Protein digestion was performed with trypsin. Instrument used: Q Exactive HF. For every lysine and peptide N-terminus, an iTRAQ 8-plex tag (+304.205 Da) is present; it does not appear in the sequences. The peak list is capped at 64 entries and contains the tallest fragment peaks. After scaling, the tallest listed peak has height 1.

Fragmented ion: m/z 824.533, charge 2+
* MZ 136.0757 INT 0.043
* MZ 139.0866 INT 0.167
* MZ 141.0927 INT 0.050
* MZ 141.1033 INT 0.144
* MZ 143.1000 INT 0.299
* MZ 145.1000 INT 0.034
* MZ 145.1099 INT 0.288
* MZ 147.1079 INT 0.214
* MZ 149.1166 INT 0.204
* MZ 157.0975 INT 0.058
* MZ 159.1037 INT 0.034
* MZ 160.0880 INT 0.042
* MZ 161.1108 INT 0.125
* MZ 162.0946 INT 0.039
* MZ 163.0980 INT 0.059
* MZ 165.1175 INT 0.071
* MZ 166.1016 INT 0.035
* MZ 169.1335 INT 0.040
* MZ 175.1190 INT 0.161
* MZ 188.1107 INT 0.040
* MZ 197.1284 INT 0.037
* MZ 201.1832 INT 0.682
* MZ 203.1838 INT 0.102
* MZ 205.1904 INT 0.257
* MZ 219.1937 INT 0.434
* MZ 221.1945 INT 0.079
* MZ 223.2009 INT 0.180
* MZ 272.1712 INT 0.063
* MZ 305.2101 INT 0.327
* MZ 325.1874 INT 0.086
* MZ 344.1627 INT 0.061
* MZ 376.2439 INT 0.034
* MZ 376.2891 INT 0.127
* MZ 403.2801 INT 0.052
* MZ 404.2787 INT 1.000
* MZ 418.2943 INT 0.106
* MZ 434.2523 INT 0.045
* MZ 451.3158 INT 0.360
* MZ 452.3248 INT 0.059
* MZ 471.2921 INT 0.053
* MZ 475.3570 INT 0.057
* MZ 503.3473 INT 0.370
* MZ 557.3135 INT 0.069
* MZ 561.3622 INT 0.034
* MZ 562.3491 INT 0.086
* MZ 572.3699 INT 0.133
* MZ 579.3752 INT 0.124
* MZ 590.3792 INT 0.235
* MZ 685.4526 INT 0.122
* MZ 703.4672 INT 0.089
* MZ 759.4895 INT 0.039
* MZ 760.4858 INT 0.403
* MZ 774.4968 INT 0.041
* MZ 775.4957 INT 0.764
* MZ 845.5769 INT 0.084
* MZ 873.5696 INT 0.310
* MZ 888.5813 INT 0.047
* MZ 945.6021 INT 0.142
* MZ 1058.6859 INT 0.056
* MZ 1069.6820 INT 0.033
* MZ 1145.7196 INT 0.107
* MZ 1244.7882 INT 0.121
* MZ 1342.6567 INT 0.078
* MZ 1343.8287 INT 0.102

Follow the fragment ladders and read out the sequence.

For precursor m/z 824.533 and charge 2+: neutral mass 1647.051 Da.

y ions: C-terminus first, starting mass water plus a proton (19.018):
y1 451.3158: +432.2980 = K(+304.21)
y2 579.3752: +128.0594 = Q
y4 775.4957: +196.1205 = tentatively P + V, order unknown
y5 888.5813: +113.0856 = L/I
y6 945.6021: +57.0208 = G
y7 1058.6859: +113.0838 = L/I
y8 1145.7196: +87.0337 = S
y9 1244.7882: +99.0686 = V
What remains between the final y ion and the whole peptide (MH+)? 403.27 = V with the terminal +304.21

b-ion series, N-terminus onward, starting at 1.007 (a proton):
b1 404.2787: +403.2714 = V with the terminal +304.21
b2 503.3473: +99.0686 = V
b3 590.3792: +87.0319 = S
b4 703.4672: +113.0880 = L/I
b5 760.4858: +57.0186 = G
b6 873.5696: +113.0838 = L/I
b8 1069.6820: +196.1124 = tentatively P + V, order unknown
From: last b ion; to: whole peptide (MH+ - H2O); difference: 560.37 = tentatively K(+304.21) + Q, order unknown

These singly charged ions give only part of the sequence: VVSLGL<gap 196.1124>QK. L stands for leucine or isoleucine, which have the same mass.

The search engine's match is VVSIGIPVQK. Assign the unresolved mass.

196.1124 = PV (calculated 196.121)
Total: 1647.054 Da calculated, 1647.051 Da from the precursor.

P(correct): 99%
Explained peaks:
- 169.1335: internal PV-CO
- 197.1284: internal PV
- 305.2101: whole tag
- 325.1874: internal PVQ
- 376.2891: a1
- 404.2787: b1
- 451.3158: y1
- 475.3570: a2
- 503.3473: b2
- 561.3622: y2-H2O
- 562.3491: y2-NH3
- 572.3699: b3-H2O
- 579.3752: y2
- 590.3792: b3
- 685.4526: b4-H2O
- 703.4672: b4
- 760.4858: b5
- 775.4957: y4
- 845.5769: a6
- 873.5696: b6
- 888.5813: y5
- 945.6021: y6
- 1058.6859: y7
- 1069.6820: b8
- 1145.7196: y8
- 1244.7882: y9